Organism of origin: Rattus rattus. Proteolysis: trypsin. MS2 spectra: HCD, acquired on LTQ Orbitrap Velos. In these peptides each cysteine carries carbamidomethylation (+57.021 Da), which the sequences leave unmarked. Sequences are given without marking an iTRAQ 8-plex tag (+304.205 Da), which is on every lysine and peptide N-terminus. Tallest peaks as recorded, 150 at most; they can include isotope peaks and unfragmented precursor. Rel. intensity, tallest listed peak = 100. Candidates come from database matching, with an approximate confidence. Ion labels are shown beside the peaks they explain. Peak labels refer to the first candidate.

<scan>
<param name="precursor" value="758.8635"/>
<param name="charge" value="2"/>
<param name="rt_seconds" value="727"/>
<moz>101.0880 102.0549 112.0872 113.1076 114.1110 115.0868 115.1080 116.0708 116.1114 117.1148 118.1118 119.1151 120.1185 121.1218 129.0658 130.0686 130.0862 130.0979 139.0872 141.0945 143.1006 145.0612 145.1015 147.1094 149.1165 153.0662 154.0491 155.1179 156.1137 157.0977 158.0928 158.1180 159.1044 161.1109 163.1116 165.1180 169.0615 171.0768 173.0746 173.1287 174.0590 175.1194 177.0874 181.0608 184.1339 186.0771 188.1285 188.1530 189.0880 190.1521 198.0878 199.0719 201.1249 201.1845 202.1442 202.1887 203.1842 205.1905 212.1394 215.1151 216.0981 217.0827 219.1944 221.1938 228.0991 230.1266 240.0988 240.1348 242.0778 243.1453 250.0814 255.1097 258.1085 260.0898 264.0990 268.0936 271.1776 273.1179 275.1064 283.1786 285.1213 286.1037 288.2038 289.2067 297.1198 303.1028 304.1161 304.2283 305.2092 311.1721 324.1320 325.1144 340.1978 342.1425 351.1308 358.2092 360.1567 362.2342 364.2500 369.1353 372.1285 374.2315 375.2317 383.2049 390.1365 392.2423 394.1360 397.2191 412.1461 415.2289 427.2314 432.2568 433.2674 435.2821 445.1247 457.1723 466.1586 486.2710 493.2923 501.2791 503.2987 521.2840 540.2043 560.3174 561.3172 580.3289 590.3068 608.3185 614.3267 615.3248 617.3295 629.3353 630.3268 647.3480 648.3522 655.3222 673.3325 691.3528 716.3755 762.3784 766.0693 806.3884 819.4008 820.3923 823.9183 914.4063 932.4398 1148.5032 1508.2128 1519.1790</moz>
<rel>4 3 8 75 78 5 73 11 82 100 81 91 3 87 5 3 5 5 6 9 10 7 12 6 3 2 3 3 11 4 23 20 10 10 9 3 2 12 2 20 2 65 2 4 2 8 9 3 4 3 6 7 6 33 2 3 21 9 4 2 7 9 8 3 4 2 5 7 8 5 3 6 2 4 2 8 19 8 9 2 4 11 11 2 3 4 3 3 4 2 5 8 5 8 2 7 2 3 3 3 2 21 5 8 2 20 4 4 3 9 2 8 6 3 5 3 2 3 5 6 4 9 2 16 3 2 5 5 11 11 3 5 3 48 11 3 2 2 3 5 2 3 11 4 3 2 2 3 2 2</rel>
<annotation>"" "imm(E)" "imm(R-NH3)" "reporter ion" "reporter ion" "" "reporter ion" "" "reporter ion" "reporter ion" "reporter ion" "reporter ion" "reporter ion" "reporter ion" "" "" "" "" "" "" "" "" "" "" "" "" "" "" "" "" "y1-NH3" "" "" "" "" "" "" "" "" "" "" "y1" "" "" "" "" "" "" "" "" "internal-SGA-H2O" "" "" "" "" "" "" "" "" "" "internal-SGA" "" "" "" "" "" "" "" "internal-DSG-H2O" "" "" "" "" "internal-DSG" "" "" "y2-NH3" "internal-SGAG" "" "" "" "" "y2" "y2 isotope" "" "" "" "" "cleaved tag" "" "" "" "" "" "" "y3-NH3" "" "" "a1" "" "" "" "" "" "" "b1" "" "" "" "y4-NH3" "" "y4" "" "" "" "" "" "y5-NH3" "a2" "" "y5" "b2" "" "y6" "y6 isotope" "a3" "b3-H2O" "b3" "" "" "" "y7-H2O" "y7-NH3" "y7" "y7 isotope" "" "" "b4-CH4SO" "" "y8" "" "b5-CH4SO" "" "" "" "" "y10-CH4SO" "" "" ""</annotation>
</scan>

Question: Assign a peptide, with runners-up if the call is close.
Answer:
* SESM(ox)DSGAGSIR (prob. 99%)

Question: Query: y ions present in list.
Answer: y1, y2, y4, y5, y6, y7 and y8.

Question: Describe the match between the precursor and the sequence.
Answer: The m/z calculates to 758.8644, so the error is -1.1 ppm.